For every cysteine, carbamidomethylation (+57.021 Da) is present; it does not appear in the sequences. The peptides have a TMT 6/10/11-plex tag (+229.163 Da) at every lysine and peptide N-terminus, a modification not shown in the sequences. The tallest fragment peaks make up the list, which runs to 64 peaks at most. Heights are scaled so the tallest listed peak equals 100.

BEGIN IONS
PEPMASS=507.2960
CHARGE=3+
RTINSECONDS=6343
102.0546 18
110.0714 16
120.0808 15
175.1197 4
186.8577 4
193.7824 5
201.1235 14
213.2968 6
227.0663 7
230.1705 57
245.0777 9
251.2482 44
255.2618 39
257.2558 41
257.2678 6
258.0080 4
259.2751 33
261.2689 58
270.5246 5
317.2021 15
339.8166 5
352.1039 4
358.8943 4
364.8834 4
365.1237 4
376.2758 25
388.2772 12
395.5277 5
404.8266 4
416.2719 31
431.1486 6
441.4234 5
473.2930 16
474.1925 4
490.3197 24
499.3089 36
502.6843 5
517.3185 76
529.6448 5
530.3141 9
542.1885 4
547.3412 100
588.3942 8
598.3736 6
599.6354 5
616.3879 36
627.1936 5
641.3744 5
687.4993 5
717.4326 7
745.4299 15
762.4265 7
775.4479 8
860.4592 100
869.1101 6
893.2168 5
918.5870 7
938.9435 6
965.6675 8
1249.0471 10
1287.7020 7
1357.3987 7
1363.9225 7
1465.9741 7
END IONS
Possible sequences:
* SVTVEDLGNK [99%]
Molecular formula: C60[13C]8H116N14[15N]2O22 | Monoisotopic mass: 1518.8659 Da | Bonds covered: 9 of 9 | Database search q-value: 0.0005
Annotated peaks:
102.0546	E immonium
201.1235	int(VT)
227.0663	int(ED-H2O)
230.1705	cleaved tag
245.0777	int(ED)
317.2021	b1
376.2758	y1
388.2772	a2
416.2719	b2
473.2930	y2-NH3
490.3197	y2
499.3089	b3-H2O
517.3185	b3
530.3141	y3-NH3
547.3412	y3
588.3942	a4
598.3736	b4-H2O
616.3879	b4
717.4326	a5
745.4299	b5
775.4479	y5
860.4592	b6

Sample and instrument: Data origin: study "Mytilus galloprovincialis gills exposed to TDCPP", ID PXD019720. Species of origin: Mytilus galloprovincialis. Conditions of this sample: run type: fraction series; material: gills; mixed conditions: control, solvent control (acetone) and TDCPP 10 µg/L at 7 and 28 days; extract: high pH reversed-phase peptide fraction; fraction: fraction 4. Protease used: trypsin. The mass spectrometer used for acquisition was LTQ Orbitrap Elite.